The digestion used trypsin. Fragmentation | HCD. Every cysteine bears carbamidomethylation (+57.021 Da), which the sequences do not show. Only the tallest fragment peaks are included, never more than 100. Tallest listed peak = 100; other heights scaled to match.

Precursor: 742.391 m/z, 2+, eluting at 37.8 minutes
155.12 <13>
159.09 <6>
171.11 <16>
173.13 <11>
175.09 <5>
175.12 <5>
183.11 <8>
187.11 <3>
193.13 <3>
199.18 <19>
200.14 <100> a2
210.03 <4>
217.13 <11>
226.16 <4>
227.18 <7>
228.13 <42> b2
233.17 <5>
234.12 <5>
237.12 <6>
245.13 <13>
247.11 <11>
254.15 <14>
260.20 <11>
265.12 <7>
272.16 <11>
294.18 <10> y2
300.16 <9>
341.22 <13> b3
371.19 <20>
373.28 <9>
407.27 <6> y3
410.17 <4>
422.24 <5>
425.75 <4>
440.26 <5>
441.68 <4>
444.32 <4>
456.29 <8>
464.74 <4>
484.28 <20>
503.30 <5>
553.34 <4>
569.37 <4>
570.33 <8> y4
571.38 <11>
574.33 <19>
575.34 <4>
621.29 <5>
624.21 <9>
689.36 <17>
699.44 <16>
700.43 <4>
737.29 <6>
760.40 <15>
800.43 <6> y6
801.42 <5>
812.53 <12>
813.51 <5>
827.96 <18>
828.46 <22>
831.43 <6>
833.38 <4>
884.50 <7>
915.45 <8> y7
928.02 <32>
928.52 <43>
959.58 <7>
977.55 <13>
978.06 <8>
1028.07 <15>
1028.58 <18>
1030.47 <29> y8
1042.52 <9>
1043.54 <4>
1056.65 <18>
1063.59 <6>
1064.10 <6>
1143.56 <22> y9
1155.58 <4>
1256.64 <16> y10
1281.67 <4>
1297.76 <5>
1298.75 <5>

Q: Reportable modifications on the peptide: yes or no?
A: Yep: deamidation on N5.

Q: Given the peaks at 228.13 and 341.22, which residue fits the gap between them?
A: The spacing comes out at 113.09. That corresponds to leucine or isoleucine (L/I), residue mass 113.08.

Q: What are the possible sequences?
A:
1) NILLN(+0.98)DTEYLFK: 99%

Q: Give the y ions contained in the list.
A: y2, y3, y4, y6, y7, y8, y9 and y10.

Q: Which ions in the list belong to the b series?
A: b2 and b3.

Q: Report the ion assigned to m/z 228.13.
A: mz=228.13; ion=b2; description=the first 2 residues (NI), charge 1+